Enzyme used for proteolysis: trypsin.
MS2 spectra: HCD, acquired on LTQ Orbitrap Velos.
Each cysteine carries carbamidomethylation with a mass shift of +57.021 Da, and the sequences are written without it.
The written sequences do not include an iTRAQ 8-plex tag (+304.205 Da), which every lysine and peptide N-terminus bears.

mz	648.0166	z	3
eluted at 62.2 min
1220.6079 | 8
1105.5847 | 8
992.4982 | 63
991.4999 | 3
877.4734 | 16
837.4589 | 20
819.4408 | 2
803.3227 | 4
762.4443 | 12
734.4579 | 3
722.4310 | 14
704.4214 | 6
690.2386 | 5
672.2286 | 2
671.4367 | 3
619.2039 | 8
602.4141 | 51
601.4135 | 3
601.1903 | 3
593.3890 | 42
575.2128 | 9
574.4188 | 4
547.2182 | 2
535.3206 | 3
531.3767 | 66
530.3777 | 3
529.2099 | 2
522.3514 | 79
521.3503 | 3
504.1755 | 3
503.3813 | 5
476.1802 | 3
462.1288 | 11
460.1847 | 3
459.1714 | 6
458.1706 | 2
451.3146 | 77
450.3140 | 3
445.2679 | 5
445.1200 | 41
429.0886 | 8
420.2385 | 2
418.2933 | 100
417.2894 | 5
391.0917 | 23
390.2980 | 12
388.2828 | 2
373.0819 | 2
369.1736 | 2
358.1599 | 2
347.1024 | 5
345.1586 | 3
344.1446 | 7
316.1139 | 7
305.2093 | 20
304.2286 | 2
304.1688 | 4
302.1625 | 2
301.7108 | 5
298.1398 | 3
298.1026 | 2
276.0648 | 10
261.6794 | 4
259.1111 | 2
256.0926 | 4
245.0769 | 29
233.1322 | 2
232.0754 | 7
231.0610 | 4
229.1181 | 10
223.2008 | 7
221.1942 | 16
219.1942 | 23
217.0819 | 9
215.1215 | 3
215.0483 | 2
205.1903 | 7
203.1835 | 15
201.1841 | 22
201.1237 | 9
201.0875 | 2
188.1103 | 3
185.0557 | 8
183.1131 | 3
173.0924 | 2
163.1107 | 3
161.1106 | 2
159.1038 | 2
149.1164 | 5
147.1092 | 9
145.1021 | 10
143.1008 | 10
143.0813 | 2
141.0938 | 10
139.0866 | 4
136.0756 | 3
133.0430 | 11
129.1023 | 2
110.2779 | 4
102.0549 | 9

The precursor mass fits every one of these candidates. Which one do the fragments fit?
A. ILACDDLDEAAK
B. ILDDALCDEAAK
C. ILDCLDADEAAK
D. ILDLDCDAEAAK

Choice A, ILACDDLDEAAK. b and y ions matched: 14 for A, 10 for B, 10 for C and 8 for D.

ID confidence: secure, 99%
Annotation: 102.05 imm(E), 133.04 imm(C(cam)), 143.08 internal AA, 173.09 internal EA-CO, 201.09 internal EA, 201.12 internal DL-CO, 217.08 internal DE-CO, 229.12 internal DL, 231.06 internal DD, 232.08 internal AC, 245.08 internal DE, 261.68 y2++, 276.06 internal CD, 298.10 internal DEA-H2O, 305.21 cleaved tag, 316.11 internal DEA, 344.14 internal DDL, 345.16 internal LAC, 347.10 internal ACD, 358.16 internal LDE, 390.30 a1+, 391.09 internal CDD, 418.29 b1+, 451.31 y1+, 459.17 internal DDLD, 460.18 internal LACD, 462.13 internal ACDD, 503.38 a2+, 504.18 internal CDDL, 522.35 y2+, 531.38 b2+, 574.42 a3+, 593.39 y3+, 602.41 b3+, 704.42 y4-H2O+, 722.43 y4+, 734.46 a4+, 762.44 b4+, 819.44 y5-H2O+, 837.46 y5+, 877.47 b5+, 992.50 b6+, 1105.58 b7+, 1220.61 b8+